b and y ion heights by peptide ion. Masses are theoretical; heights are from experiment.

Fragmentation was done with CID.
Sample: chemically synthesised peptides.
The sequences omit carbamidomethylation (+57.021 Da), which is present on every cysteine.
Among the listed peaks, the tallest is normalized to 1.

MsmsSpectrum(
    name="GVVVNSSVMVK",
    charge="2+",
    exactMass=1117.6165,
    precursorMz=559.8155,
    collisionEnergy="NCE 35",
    peaks=[(246.181, 0.07, "y2"), (256.166, 0.38, "b3"), (355.234, 0.25, "b4"), (377.222, 0.20, "y3"), (432.236, 0.03, "y8^2"), (469.277, 0.10, "b5"), (476.290, 0.09, "y4"), (481.771, 0.83, "y9^2"), (563.322, 0.01, "y5"), (643.341, 0.03, "b7"), (650.354, 0.29, "y6"), (742.409, 0.10, "b8"), (764.397, 1.00, "y7"), (863.466, 0.79, "y8"), (873.450, 0.10, "b9"), (962.534, 0.32, "y9"), (972.518, 0.30, "b10")]
)

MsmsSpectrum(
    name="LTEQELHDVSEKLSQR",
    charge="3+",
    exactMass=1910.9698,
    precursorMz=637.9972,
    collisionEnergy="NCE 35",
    peaks=[(215.139, 0.04, "b2"), (303.178, 0.01, "y2"), (316.198, 0.06, "y5^2"), (380.719, 0.02, "y6^2"), (390.210, 0.13, "y3"), (424.235, 0.13, "y7^2"), (472.240, 0.02, "b4"), (473.769, 0.47, "y8^2"), (483.730, 0.02, "b8^2"), (503.294, 0.24, "y4"), (531.283, 0.14, "y9^2"), (533.264, 0.01, "b9^2"), (601.283, 0.23, "b5"), (631.389, 0.24, "y5"), (656.354, 0.26, "y11^2"), (705.349, 0.04, "b12^2"), (714.367, 0.02, "b6"), (720.876, 0.31, "y12^2"), (760.431, 0.05, "y6"), (761.891, 0.05, "b13^2"), (784.905, 0.35, "y13^2"), (805.407, 0.02, "b14^2"), (847.463, 0.10, "y7"), (849.426, 1.00, "y14^2"), (851.426, 0.09, "b7"), (869.436, 0.03, "b15^2"), (899.950, 0.38, "y15^2"), (946.532, 0.02, "y8"), (966.453, 0.15, "b8"), (1061.559, 0.03, "y9"), (1065.521, 0.06, "b9"), (1152.553, 0.02, "b10"), (1198.617, 0.02, "y10"), (1281.596, 0.06, "b11")]
)

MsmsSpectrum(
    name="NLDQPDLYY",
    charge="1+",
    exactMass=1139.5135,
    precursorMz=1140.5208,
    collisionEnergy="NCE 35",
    peaks=[(471.220, 0.06, "b4"), (568.273, 0.01, "b5"), (670.308, 0.84, "y5"), (683.299, 0.04, "b6"), (796.384, 0.45, "b7"), (798.367, 0.11, "y6"), (913.394, 0.06, "y7"), (959.447, 1.00, "b8"), (1026.478, 0.02, "y8")]
)

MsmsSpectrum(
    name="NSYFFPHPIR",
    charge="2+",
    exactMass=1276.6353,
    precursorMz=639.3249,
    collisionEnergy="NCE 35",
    peaks=[(202.082, 0.02, "b2"), (288.203, 0.03, "y2"), (310.187, 0.02, "y5^2"), (365.146, 0.32, "b3"), (383.722, 0.03, "y6^2"), (385.256, 0.32, "y3"), (457.256, 0.03, "y7^2"), (495.727, 0.08, "b8^2"), (512.214, 0.13, "b4"), (522.315, 0.07, "y4"), (538.787, 0.16, "y8^2"), (552.269, 0.02, "b9^2"), (582.303, 0.13, "y9^2"), (619.367, 1.00, "y5"), (659.282, 0.07, "b5"), (756.335, 0.02, "b6"), (766.436, 0.53, "y6"), (893.394, 0.23, "b7"), (913.504, 0.46, "y7"), (990.447, 0.01, "b8"), (1076.568, 0.09, "y8"), (1103.531, 0.07, "b9")]
)

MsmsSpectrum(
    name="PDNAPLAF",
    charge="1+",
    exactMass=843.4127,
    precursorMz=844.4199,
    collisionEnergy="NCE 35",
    peaks=[(327.130, 0.04, "b3"), (398.167, 0.19, "b4"), (447.260, 0.72, "y4"), (495.220, 0.06, "b5"), (518.297, 0.09, "y5"), (608.304, 0.22, "b6"), (632.340, 0.05, "y6"), (679.341, 1.00, "b7"), (747.367, 0.02, "y7")]
)

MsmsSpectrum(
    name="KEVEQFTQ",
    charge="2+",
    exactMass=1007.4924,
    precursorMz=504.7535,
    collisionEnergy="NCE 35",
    peaks=[(147.076, 0.17, "y1"), (248.124, 0.41, "y2"), (258.145, 0.03, "b2"), (357.213, 0.33, "b3"), (395.193, 0.50, "y3"), (431.719, 0.16, "b7^2"), (486.256, 0.55, "b4"), (523.251, 0.25, "y4"), (614.314, 0.58, "b5"), (652.294, 0.23, "y5"), (751.362, 0.08, "y6"), (761.383, 0.64, "b6"), (862.430, 1.00, "b7")]
)

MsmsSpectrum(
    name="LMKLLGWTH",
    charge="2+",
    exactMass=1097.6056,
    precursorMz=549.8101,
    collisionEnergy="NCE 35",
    peaks=[(156.077, 0.09, "y1"), (245.132, 0.08, "b2"), (257.124, 0.16, "y2"), (300.201, 0.02, "b5^2"), (328.712, 0.02, "b6^2"), (363.700, 0.03, "y6^2"), (373.227, 0.15, "b3"), (421.751, 0.02, "b7^2"), (427.748, 1.00, "y7^2"), (443.204, 0.15, "y3"), (472.275, 0.04, "b8^2"), (486.311, 0.58, "b4"), (493.268, 0.35, "y8^2"), (500.225, 0.90, "y4"), (599.395, 0.51, "b5"), (613.309, 0.79, "y5"), (656.416, 0.14, "b6"), (726.393, 0.68, "y6"), (842.496, 0.16, "b7"), (854.488, 0.45, "y7"), (943.543, 0.32, "b8"), (985.529, 0.03, "y8")]
)

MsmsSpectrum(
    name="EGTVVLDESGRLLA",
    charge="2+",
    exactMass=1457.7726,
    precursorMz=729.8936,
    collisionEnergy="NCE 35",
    peaks=[(316.223, 0.02, "y3"), (387.187, 0.02, "b4"), (472.324, 0.03, "y4"), (486.256, 0.04, "b5"), (487.269, 0.01, "y9^2"), (529.346, 0.07, "y5"), (572.286, 0.26, "b11^2"), (586.338, 0.01, "y11^2"), (599.340, 0.07, "b6"), (616.378, 0.05, "y6"), (628.828, 1.00, "b12^2"), (636.862, 0.03, "y12^2"), (665.372, 0.04, "y13^2"), (685.370, 0.85, "b13^2"), (714.367, 0.07, "b7"), (745.420, 0.03, "y7"), (843.409, 0.03, "b8"), (860.447, 0.10, "y8"), (930.441, 0.05, "b9"), (973.531, 0.11, "y9"), (987.463, 0.02, "b10"), (1072.600, 0.05, "y10"), (1143.564, 0.10, "b11"), (1256.648, 0.14, "b12")]
)

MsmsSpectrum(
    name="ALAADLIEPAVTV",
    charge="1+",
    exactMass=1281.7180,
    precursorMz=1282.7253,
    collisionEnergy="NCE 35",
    peaks=[(486.292, 0.12, "y5"), (555.314, 0.05, "b6"), (615.335, 0.12, "y6"), (668.398, 0.14, "b7"), (728.419, 0.02, "y7"), (797.440, 0.57, "b8"), (841.503, 0.03, "y8"), (894.493, 0.04, "b9"), (956.530, 0.01, "y9"), (965.530, 0.21, "b10"), (1064.599, 1.00, "b11"), (1165.646, 0.54, "b12")]
)